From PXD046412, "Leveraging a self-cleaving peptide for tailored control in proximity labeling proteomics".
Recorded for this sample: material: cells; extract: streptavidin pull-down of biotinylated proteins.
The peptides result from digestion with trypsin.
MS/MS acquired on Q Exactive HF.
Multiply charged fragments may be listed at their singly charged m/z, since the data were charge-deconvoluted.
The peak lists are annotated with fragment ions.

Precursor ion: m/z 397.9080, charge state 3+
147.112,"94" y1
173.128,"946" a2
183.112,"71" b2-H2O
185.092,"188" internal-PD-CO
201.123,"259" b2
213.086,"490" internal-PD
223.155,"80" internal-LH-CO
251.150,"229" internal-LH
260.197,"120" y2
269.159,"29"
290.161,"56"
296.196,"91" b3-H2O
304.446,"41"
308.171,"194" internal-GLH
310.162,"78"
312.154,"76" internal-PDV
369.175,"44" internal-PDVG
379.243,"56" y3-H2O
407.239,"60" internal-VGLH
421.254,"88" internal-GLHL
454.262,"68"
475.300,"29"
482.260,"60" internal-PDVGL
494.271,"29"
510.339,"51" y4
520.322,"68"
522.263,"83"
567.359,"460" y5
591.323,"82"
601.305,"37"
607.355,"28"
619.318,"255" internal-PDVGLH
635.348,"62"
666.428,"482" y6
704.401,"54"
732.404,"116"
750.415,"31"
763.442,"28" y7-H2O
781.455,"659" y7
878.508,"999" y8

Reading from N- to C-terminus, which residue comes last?
Lysine, written K.

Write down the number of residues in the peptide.
It contains 11 residues.

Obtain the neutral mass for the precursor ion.
1190.702 Da, obtained as 3 × (m/z − 1.00728).

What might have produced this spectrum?
ISIPDVGLHLK, high

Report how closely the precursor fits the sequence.
Calc. m/z 397.9080, error -0.1 ppm.

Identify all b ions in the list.
b2.

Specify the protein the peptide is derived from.
Neuroblast differentiation-associated protein AHNAK (AHNAK, Q09666), residues 1451 to 1461.